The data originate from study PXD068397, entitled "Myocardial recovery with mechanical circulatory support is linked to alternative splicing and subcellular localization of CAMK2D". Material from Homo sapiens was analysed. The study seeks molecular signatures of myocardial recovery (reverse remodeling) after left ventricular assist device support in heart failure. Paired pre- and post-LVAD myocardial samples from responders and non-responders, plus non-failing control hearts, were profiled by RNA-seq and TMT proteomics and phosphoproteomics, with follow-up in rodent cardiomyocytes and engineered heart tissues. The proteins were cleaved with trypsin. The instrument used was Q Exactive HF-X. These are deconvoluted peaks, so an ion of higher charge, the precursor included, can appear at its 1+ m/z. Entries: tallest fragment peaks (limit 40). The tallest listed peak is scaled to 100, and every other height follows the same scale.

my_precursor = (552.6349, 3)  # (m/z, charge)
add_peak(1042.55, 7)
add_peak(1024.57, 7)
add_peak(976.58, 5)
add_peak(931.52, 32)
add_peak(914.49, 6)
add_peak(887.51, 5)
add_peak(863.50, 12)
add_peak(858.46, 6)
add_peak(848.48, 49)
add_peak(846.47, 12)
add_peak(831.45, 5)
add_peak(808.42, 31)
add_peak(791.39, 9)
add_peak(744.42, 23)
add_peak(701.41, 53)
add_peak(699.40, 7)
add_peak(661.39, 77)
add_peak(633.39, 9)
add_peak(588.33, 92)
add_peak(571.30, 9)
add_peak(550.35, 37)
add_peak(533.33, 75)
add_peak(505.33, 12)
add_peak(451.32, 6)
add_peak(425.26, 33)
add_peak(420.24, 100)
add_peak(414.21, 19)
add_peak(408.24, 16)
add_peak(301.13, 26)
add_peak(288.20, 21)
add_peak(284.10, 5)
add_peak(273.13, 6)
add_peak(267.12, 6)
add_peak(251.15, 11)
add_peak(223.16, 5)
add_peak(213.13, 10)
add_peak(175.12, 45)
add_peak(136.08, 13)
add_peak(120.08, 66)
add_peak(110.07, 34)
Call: (tmtpro)-DLQM(ox)FLYHLR [99%]
Mods: a TMTpro tag on the N-terminus and oxidation on M4
Precursor mass error: +0.2 ppm
Matched intensity: 88%
Neutral mass: 1654.883 Da
Residues whose order the peaks leave open: none
Peak annotations:
add_peak(1042.55, 7) = unassigned
add_peak(1024.57, 7) = unassigned
add_peak(976.58, 5) = unassigned
add_peak(931.52, 32) = y7-CH4SO
add_peak(914.49, 6) = unassigned
add_peak(887.51, 5) = unassigned
add_peak(863.50, 12) = unassigned
add_peak(858.46, 6) = unassigned
add_peak(848.48, 49) = y6
add_peak(846.47, 12) = unassigned
add_peak(831.45, 5) = y6-NH3
add_peak(808.42, 31) = b4
add_peak(791.39, 9) = b4-NH3
add_peak(744.42, 23) = b4-CH4SO
add_peak(701.41, 53) = y5
add_peak(699.40, 7) = unassigned
add_peak(661.39, 77) = b3
add_peak(633.39, 9) = a3
add_peak(588.33, 92) = y4
add_peak(571.30, 9) = y4-NH3
add_peak(550.35, 37) = unassigned
add_peak(533.33, 75) = b2
add_peak(505.33, 12) = a2
add_peak(451.32, 6) = unassigned
add_peak(425.26, 33) = y3
add_peak(420.24, 100) = b1
add_peak(414.21, 19) = internal-LYH
add_peak(408.24, 16) = y3-NH3
add_peak(301.13, 26) = internal-YH
add_peak(288.20, 21) = y2
add_peak(284.10, 5) = unassigned
add_peak(273.13, 6) = internal-YH-CO
add_peak(267.12, 6) = unassigned
add_peak(251.15, 11) = internal-HL
add_peak(223.16, 5) = internal-HL-CO
add_peak(213.13, 10) = y3++
add_peak(175.12, 45) = y1
add_peak(136.08, 13) = immonium Y
add_peak(120.08, 66) = immonium F
add_peak(110.07, 34) = immonium H